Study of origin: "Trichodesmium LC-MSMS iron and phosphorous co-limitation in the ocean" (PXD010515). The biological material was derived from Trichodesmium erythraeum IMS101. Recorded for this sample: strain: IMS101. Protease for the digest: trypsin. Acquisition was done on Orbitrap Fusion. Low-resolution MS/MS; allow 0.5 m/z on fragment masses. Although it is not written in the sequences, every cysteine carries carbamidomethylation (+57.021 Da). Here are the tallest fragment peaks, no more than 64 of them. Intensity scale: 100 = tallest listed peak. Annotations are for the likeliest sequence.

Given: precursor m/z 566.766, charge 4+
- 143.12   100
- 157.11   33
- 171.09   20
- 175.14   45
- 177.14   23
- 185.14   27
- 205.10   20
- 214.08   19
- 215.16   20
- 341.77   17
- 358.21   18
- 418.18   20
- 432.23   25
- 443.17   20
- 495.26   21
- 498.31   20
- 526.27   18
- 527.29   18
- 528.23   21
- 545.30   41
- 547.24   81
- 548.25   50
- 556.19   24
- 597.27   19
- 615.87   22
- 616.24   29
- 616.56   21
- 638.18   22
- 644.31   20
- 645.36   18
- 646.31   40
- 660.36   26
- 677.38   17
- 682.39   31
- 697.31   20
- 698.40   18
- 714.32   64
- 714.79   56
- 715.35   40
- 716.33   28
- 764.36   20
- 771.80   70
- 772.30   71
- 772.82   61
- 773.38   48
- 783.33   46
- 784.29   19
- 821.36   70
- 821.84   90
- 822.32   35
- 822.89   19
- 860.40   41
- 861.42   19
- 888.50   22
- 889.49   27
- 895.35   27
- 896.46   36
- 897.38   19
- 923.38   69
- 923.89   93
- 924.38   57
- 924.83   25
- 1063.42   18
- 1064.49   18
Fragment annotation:
175.14 → y1
418.18 → y3
547.24 → y4
646.31 → y5
783.33 → y6
714.32 → y11^2
772.30 → y12^2
821.84 → y13^2
895.35 → y14^2
597.27 → y14^3
923.38 → y15^2
171.09 → b2
157.11 → y1-H2O
143.12 → a2
616.24 → y15^3 or b16^3
784.29 → y6 M+1
Sequences that fit:
1. GITM(+15.99)GFVDLMREDHVEQDR	very strong
Matched intensity: 35%
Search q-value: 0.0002
Measured neutral mass: 2263.035 Da